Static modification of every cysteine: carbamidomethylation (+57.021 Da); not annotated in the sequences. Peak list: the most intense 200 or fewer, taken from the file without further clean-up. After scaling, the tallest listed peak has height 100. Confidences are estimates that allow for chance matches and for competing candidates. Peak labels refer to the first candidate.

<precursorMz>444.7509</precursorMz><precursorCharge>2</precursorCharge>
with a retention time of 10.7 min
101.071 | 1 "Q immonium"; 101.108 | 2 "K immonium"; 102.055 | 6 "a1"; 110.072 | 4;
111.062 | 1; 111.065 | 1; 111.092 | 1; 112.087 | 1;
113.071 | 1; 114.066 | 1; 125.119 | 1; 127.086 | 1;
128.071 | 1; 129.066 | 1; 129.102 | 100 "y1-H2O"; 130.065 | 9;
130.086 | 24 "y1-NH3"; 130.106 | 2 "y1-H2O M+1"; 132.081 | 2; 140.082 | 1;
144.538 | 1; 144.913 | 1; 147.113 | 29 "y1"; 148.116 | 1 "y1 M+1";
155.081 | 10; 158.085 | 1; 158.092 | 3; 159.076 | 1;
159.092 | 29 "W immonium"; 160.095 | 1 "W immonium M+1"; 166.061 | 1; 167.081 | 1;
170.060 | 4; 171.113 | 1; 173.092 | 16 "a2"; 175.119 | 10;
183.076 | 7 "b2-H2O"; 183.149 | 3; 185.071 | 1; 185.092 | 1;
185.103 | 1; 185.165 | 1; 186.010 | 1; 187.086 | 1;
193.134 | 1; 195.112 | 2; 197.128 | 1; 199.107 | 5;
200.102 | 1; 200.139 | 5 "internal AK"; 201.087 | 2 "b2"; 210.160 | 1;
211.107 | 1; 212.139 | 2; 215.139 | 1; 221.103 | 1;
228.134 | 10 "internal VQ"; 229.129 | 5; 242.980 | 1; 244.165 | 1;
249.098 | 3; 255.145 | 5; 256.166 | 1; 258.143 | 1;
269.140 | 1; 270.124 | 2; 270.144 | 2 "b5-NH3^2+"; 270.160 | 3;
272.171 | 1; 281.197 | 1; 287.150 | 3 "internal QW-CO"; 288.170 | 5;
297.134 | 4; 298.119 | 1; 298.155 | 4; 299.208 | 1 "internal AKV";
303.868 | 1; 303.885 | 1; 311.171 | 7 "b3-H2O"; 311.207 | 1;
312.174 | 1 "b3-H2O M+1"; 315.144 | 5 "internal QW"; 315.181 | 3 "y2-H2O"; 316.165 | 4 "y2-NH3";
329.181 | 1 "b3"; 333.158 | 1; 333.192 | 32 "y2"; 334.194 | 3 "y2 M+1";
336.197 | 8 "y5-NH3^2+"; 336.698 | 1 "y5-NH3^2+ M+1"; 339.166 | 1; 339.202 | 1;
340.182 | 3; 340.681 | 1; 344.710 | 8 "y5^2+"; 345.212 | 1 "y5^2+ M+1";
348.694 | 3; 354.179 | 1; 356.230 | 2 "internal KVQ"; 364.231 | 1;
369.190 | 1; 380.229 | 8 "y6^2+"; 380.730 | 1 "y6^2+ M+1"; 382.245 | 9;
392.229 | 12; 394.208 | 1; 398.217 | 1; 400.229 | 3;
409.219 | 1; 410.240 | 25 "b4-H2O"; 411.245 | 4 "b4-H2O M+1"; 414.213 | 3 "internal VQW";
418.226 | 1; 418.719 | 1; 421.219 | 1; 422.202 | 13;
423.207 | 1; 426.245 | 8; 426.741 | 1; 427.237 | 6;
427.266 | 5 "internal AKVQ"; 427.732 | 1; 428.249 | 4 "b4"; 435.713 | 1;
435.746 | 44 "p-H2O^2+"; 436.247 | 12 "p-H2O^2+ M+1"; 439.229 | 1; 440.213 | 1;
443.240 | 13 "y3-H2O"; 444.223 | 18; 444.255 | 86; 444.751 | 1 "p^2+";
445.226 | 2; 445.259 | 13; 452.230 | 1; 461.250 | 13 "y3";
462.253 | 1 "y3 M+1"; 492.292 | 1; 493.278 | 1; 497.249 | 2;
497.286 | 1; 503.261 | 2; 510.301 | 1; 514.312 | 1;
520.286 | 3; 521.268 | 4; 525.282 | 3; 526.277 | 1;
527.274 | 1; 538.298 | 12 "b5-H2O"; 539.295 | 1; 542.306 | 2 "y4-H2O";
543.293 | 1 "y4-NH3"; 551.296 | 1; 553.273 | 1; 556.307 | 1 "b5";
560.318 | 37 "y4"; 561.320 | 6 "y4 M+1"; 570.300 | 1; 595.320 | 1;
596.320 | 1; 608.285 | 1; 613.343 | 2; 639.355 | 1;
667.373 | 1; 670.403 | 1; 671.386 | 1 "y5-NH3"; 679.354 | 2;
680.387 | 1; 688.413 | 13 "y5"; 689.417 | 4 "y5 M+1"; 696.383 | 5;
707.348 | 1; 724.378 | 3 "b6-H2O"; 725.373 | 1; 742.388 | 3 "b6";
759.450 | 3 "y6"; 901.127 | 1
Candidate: EAKVQWK
Confidence: 99%
Runners-up: -
Mods: none; Formula: C41H65N11O11; Monoisotopic mass: 887.4865 Da; Error: +0.8 ppm; Matched intensity: 61%; Backbone bonds with an ion: 6 of 6; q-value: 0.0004; Residues the ladder does not order: none

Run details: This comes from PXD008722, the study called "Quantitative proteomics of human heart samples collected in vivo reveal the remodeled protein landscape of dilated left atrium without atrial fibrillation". Sample origin: Homo sapiens. The sample: material: right atrium biopsy; clinical group: mitral valve regurgitation; fraction: 11. The digest was prepared with trypsin. Instrument used: Q Exactive. Fragmentation used: HCD.